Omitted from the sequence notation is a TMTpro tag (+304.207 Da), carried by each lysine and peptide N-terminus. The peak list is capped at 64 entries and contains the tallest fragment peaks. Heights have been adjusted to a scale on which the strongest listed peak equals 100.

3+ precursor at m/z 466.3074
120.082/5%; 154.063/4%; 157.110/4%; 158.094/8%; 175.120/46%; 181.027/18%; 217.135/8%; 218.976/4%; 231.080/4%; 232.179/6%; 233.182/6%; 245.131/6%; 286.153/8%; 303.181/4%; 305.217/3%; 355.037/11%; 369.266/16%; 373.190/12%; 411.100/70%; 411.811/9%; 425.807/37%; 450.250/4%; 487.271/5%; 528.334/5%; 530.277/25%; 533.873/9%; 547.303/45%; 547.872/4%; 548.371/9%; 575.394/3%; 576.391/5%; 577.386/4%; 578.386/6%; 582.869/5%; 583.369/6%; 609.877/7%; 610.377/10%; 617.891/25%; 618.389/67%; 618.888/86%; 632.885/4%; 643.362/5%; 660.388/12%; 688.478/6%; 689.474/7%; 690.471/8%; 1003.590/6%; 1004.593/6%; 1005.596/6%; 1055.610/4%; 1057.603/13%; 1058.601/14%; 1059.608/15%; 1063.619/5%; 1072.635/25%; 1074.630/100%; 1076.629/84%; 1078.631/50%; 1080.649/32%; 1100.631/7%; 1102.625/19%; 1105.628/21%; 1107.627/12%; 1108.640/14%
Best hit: KIAAMVR - leaning, 80%
Measured neutral mass: 1395.900 Da
Ions assigned:
120.082/5% "none"; 154.063/4% "none"; 157.110/4% "y1-H2O"; 158.094/8% "y1-NH3"; 175.120/46% "y1"; 181.027/18% "none"; 217.135/8% "none"; 218.976/4% "none"; 231.080/4% "none"; 232.179/6% "none"; 233.182/6% "none"; 245.131/6% "none"; 286.153/8% "none"; 303.181/4% "none"; 305.217/3% "whole tag"; 355.037/11% "none"; 369.266/16% "b1(2+)"; 373.190/12% "none"; 411.100/70% "none"; 411.811/9% "none"; 425.807/37% "b2(2+)"; 450.250/4% "none"; 487.271/5% "none"; 528.334/5% "none"; 530.277/25% "y5-NH3"; 533.873/9% "none"; 547.303/45% "y5"; 547.872/4% "none"; 548.371/9% "none"; 575.394/3% "none"; 576.391/5% "none"; 577.386/4% "none"; 578.386/6% "none"; 582.869/5% "none"; 583.369/6% "none"; 609.877/7% "none"; 610.377/10% "none"; 617.891/25% "none"; 618.389/67% "none"; 618.888/86% "none"; 632.885/4% "none"; 643.362/5% "y6-NH3"; 660.388/12% "y6"; 688.478/6% "none"; 689.474/7% "none"; 690.471/8% "none"; 1003.590/6% "none"; 1004.593/6% "none"; 1005.596/6% "none"; 1055.610/4% "none"; 1057.603/13% "none"; 1058.601/14% "none"; 1059.608/15% "none"; 1063.619/5% "none"; 1072.635/25% "none"; 1074.630/100% "none"; 1076.629/84% "none"; 1078.631/50% "none"; 1080.649/32% "none"; 1100.631/7% "none"; 1102.625/19% "none"; 1105.628/21% "none"; 1107.627/12% "none"; 1108.640/14% "none"

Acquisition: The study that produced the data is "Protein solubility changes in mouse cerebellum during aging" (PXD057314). Sample organism: Mus musculus. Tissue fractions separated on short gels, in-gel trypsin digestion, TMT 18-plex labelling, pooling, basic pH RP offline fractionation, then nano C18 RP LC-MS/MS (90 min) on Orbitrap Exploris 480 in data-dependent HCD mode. Sample conditions: run type: fraction series; material: cerebellum; fraction: 42. Digestion: trypsin. Instrument: Orbitrap Exploris 480; fragmentation: HCD.